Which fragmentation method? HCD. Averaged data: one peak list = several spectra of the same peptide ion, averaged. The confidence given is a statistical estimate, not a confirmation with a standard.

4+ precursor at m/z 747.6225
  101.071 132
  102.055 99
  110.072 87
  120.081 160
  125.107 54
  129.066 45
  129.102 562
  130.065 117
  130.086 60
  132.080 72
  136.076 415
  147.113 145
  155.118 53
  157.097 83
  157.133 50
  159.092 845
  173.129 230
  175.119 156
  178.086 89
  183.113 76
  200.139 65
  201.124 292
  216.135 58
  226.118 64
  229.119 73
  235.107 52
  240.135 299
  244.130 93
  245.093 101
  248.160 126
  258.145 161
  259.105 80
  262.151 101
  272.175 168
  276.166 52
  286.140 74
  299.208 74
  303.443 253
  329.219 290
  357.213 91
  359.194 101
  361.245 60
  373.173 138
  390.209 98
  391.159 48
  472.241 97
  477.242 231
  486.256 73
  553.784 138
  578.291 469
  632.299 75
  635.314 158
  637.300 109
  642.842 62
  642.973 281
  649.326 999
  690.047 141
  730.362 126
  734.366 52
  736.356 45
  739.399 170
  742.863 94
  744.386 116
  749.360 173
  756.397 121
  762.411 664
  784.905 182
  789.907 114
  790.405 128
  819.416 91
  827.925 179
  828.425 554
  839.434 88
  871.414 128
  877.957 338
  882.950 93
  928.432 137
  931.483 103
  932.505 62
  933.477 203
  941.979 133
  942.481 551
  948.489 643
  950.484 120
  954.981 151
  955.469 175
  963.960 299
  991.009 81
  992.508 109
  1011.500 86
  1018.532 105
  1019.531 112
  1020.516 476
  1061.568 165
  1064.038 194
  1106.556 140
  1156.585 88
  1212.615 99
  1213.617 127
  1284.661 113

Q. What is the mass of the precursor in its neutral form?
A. 2986.461 Da; that is (m/z − 1.00728) times 4.

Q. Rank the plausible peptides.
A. KAVGKGAYEMAYSQQENALWLATSQSR
How sure: 99%

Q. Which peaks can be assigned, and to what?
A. 101.071 = Imm-Q, 102.055 = Imm-E, 129.066 = internal GA, 129.102 = internal VG-CO, 136.076 = Imm-Y, 157.097 = internal VG, 159.092 = Imm-W, 175.119 = y1, 183.113 = b2-NH3, 200.139 = b2, 235.107 = internal AY, 262.151 = y2, 299.208 = b3, 390.209 = y3, 477.242 = y4, 553.784 = b11^2, 578.291 = y5, 632.299 = y6-NH3, 635.314 = b12^2, 642.973 = b18^3, 649.326 = y6, 742.863 = b14^2, 762.411 = y7, 871.414 = b16^2, 928.432 = b17^2, 948.489 = y8, 963.960 = b18^2, 1011.500 = b19-H2O^2, 1061.568 = y9, 1106.556 = b11

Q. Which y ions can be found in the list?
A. y1, y2, y3, y4, y5, y6, y7, y8 and y9.

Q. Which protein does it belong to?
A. Uncharacterized protein YncE (yncE, P76116), residues 37 to 63.

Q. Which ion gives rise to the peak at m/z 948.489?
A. Peak at m/z 948.489, assigned y8: the last 8 residues (WLATSQSR), charge 1+.

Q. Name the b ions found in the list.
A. b2, b3, b11, b12, b14, b16, b17 and b18.